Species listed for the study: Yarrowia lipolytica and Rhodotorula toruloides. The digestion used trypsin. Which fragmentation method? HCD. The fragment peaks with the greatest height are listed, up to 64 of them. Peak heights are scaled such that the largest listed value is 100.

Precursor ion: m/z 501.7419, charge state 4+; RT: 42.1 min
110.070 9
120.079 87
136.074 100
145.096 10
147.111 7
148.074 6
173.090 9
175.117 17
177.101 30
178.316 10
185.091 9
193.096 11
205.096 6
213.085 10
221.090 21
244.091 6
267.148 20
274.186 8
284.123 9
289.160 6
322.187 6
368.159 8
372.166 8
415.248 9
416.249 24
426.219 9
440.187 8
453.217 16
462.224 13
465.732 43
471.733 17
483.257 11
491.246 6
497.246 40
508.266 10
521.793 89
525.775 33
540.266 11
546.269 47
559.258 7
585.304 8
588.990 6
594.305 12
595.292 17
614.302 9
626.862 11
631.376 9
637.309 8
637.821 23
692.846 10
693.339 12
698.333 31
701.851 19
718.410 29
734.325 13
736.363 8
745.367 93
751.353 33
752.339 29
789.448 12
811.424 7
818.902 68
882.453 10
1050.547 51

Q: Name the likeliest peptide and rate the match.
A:
  YGFFSQSHPAALGSQHNR | 99%

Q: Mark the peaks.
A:
136.074,Imm-Y
745.367,y14++
120.079,Imm-F
818.902,y15++
1050.547,y10
546.269,y15+++
497.246,y14+++
525.775,y10++
698.333,y6
177.101,internal GF-CO
637.821,y12++
221.090,b2
701.851,y13++
595.292,y16+++
175.117,y1
693.339,y13-NH3++
594.305,y11++
193.096,a2
882.453,y8
692.846,y13-H2O++
110.070,Imm-H
614.302,y17+++
426.219,y3
440.187,internal SQSH
585.304,y11-H2O++
368.159,b3
736.363,y14-H2O++
811.424,y7
205.096,internal GF
289.160,y2

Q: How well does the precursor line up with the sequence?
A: Error -0.7 ppm vs. calculated m/z 501.7422.